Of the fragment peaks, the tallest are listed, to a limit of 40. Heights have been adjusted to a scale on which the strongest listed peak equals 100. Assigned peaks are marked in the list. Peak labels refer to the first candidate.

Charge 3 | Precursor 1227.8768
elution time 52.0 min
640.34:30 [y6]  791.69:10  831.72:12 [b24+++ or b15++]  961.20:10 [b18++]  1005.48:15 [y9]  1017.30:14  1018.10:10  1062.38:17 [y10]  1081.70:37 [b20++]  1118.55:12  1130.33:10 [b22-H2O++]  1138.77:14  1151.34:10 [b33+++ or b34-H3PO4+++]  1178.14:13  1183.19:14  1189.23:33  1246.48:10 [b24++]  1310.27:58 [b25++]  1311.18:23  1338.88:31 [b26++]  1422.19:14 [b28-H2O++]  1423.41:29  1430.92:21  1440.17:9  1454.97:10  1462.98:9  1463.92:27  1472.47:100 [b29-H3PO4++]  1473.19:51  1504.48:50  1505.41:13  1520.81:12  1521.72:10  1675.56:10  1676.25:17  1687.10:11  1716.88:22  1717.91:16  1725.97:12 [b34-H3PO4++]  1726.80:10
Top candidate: AQINHNIAMQNGRVDGSNLEGGSQQGPST[+79.9663]PPNTPD (55%) or AQINHNIAMQNGRVDGSNLEGGSQQGPS[+79.9663]TPPNTPD (35%)
These differ only in where the modification sits.

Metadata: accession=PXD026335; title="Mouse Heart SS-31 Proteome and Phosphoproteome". The sample originates from Mus musculus. Sample conditions: material: heart; extract: phosphopeptide enrichment (Fe-IMAC); method: LTQ Orbitrap Velos, CID ion trap MS/MS. Proteolytic enzyme: trypsin. Fragmentation was done with CID. MS2 resolution: low (0.5 m/z tolerance).